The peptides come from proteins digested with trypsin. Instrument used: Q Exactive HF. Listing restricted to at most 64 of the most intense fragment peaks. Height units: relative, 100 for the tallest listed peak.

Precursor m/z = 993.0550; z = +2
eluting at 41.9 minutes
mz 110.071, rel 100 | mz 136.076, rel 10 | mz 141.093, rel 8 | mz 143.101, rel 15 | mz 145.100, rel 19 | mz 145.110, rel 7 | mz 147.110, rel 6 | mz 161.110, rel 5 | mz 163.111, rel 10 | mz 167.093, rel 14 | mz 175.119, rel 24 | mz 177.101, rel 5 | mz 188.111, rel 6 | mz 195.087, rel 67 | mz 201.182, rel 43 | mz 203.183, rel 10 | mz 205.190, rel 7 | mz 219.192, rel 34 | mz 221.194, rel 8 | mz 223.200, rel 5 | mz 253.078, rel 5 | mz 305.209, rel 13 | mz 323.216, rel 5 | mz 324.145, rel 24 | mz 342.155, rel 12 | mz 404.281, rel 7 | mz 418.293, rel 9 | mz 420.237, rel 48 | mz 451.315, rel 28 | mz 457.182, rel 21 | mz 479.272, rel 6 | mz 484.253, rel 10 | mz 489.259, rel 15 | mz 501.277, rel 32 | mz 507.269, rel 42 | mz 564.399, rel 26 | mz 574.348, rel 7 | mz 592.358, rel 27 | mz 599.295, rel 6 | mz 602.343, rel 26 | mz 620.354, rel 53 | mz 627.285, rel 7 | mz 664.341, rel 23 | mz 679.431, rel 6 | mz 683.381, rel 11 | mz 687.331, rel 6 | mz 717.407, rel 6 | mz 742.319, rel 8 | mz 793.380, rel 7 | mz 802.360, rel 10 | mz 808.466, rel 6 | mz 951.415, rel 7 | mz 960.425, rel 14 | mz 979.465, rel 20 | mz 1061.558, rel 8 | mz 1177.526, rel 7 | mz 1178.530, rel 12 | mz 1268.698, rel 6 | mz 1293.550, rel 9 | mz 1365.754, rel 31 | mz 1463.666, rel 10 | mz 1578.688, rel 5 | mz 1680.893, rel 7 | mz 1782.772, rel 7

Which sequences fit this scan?
(+304.21)-DSLPPYTVEDLK(+304.21) (very high, 99%)

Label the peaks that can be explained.
136.076 (immonium Y), 305.209 (tag ion), 420.237 (b1), 451.315 (y1), 479.272 (a2), 489.259 (b2-H2O), 507.269 (b2), 564.399 (y2), 592.358 (a3), 602.343 (b3-H2O), 620.354 (b3), 679.431 (y3), 683.381 (y9++), 687.331 (int PPYTVE), 717.407 (b4), 808.466 (y4), 1268.698 (y8), 1365.754 (y9)

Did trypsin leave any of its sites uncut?
None.

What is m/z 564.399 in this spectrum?
At m/z 564.399: y2, corresponding to the last 2 residues (LK), charge 1+.